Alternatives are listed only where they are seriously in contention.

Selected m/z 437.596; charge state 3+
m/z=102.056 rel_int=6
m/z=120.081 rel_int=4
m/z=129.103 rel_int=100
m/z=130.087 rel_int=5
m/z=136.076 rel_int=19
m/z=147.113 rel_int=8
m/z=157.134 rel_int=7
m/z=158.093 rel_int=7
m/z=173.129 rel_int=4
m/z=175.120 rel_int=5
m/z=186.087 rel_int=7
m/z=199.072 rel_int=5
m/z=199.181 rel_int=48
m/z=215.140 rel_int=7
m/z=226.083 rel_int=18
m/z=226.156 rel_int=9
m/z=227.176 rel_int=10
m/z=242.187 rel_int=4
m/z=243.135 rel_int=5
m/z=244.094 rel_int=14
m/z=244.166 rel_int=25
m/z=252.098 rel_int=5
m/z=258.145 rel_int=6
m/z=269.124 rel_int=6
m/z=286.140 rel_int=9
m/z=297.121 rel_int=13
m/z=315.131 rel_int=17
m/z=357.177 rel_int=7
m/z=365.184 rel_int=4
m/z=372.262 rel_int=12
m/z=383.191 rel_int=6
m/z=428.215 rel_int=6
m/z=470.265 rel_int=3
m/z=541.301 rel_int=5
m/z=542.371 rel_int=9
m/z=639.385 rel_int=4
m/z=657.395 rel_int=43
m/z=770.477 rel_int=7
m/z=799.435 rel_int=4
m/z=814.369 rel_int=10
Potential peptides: {"LIENAIN[+0.9840]GIKPK": "99%"}
Modifications: deamidation on N7
Elemental formula: C59H103N15O18
Intensity explained: 69%
Backbone bonds with an ion: 8 of 11
Peak assignments: imm. E at 102.056, y1-H2O at 129.103, y1-NH3 at 130.087, y1 at 147.113, a2 at 199.181, y2-H2O at 226.156, b2 at 227.176, y2 at 244.166, internal-IN[+0.9840]G at 286.140, internal-ENA-H2O at 297.121, internal-ENA at 315.131, internal-IEN at 357.177, y3 at 372.262, internal-IENA at 428.215, b4 at 470.265, b5 at 541.301, y5 at 542.371, y6 at 657.395, y7 at 770.477

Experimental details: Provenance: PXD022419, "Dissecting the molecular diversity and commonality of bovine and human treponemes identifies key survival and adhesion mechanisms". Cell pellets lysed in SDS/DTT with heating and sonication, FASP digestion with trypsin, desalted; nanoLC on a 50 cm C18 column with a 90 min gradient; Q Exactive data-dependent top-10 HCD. Conditions of this sample: material: cell pellet. The protease here was trypsin. The instrument in this experiment was Q Exactive.